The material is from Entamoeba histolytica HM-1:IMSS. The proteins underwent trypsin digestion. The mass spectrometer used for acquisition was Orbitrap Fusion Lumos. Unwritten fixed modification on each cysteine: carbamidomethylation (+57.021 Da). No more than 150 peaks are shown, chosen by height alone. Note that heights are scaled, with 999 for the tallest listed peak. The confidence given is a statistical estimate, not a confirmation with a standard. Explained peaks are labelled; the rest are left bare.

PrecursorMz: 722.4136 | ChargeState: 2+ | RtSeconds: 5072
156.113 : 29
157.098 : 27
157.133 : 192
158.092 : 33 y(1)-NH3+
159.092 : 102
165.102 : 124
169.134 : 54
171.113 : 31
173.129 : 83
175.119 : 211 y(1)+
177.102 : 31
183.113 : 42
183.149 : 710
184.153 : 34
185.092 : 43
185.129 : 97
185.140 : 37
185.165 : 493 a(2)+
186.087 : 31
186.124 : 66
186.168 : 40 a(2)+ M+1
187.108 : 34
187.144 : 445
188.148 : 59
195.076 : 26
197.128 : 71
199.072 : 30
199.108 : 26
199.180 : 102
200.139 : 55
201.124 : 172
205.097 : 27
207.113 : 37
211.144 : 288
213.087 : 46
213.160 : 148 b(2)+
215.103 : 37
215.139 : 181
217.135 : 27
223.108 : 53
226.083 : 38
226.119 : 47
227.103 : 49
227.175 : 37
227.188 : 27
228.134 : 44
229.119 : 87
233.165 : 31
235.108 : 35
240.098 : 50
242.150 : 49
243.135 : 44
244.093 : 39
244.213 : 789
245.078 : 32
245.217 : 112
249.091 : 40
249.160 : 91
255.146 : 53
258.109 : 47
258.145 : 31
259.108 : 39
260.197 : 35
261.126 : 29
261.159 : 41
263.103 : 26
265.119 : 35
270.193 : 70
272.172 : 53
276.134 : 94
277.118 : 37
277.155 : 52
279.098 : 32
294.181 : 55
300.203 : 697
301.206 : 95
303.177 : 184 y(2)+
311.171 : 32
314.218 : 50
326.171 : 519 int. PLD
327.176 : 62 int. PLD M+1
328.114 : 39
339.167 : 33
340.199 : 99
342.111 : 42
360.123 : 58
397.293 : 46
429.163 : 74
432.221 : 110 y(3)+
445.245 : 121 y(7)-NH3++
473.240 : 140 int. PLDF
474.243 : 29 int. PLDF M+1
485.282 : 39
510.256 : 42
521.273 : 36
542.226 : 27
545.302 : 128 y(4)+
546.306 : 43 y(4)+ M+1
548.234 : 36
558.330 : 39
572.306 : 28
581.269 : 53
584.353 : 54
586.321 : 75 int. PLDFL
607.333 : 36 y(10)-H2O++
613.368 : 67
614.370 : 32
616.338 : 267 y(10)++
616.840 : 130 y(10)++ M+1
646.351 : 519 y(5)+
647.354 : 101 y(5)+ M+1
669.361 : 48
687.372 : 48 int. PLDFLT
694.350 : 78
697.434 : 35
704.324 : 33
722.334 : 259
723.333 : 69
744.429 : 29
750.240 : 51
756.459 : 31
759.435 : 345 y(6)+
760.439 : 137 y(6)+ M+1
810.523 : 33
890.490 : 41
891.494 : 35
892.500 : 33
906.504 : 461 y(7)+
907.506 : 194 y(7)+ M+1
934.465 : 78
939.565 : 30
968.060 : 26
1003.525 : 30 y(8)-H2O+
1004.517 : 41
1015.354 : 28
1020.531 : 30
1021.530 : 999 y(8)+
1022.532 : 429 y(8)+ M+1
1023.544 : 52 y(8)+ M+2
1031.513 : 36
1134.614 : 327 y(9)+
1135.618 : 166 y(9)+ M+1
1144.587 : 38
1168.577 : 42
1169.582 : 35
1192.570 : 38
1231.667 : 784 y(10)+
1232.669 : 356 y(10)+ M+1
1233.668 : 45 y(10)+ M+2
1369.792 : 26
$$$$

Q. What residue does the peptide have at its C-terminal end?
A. R = arginine.

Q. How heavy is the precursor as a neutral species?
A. 1442.813 Da. Working: subtract the proton mass 1.00728 from the m/z, then multiply by 2.

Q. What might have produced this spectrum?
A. VIPLDFLTIEQR
Confidence in the match: confident